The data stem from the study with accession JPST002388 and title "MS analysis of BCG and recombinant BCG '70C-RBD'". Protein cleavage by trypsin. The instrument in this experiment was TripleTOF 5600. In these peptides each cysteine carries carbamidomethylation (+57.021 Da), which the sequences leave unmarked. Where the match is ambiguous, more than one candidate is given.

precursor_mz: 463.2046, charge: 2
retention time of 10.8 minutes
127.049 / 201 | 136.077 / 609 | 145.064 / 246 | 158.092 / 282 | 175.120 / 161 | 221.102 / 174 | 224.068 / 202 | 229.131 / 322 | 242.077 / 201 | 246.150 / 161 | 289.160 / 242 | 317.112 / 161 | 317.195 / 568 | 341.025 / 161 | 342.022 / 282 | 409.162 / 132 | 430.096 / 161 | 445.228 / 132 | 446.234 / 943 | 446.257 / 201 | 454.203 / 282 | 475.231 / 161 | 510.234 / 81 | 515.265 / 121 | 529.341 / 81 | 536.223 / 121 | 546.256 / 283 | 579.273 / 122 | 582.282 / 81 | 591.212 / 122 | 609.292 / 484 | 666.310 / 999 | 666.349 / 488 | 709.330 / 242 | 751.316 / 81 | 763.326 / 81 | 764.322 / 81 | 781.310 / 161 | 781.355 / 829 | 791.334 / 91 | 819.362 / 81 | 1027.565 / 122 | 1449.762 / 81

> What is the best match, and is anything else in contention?
#1 GSDGYEAAR - 99%

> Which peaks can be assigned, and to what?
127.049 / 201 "b2-H2O" | 136.077 / 609 "immonium Y" | 145.064 / 246 "b2" | 158.092 / 282 "y1-NH3" | 175.120 / 161 "y1" | 221.102 / 174 "?" | 224.068 / 202 "?" | 229.131 / 322 "y2-NH3" | 242.077 / 201 "b3-H2O" | 246.150 / 161 "?" | 289.160 / 242 "?" | 317.112 / 161 "b4" | 317.195 / 568 "y3" | 341.025 / 161 "?" | 342.022 / 282 "?" | 409.162 / 132 "?" | 430.096 / 161 "?" | 445.228 / 132 "?" | 446.234 / 943 "y4" | 446.257 / 201 "?" | 454.203 / 282 "prec-H2O^2" | 475.231 / 161 "?" | 510.234 / 81 "?" | 515.265 / 121 "?" | 529.341 / 81 "?" | 536.223 / 121 "?" | 546.256 / 283 "?" | 579.273 / 122 "?" | 582.282 / 81 "?" | 591.212 / 122 "b6-H2O" | 609.292 / 484 "y5" | 666.310 / 999 "y6" | 666.349 / 488 "?" | 709.330 / 242 "?" | 751.316 / 81 "?" | 763.326 / 81 "y7-H2O" | 764.322 / 81 "y7-NH3" | 781.310 / 161 "?" | 781.355 / 829 "y7" | 791.334 / 91 "?" | 819.362 / 81 "?" | 1027.565 / 122 "?" | 1449.762 / 81 "?"

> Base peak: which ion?
What appears at m/z 666.310 is y6, namely the last 6 residues (GYEAAR), charge 1+.

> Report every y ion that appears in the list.
y1, y3, y4, y5, y6 and y7.